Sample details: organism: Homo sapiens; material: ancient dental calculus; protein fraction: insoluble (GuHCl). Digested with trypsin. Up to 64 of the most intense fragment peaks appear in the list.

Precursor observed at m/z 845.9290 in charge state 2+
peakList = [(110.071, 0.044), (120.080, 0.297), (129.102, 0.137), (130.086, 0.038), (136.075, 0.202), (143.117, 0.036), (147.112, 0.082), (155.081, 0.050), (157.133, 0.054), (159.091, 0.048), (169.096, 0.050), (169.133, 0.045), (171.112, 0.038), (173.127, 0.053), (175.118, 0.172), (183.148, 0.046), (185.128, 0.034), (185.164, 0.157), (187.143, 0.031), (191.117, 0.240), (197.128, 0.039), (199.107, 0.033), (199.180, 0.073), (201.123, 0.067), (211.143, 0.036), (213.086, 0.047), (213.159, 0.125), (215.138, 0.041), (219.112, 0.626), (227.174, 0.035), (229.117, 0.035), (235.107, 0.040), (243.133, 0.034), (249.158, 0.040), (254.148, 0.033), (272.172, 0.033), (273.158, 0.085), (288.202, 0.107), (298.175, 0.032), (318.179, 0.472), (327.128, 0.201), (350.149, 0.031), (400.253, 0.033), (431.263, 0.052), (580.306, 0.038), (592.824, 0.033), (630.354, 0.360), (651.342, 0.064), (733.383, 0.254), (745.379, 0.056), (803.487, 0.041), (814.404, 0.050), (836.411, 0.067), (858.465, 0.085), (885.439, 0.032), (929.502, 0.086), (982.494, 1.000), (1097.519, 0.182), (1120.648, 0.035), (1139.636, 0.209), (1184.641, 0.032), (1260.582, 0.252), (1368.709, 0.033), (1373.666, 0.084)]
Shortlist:
* AFVIYDPAYAYEIR (confident)
Chemical formula: C82H115N17O22
Error: +1.9 ppm
Bonds covered: 11 of 13
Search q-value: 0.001
Ion assignments:
982.494	y8
219.112	b2
318.179	b3
120.080	imm(F)
1260.582	y10
191.117	a2
136.075	imm(Y)
1097.519	y9
175.118	y1
185.164	internal VI-CO
213.159	internal VI
288.202	y2
1373.666	y11
651.342	y5
431.263	b4
169.096	internal PA
814.404	y6
213.086	internal DP
215.138	internal EI-CO
235.107	internal AY
580.306	y4
243.133	internal EI
885.439	y7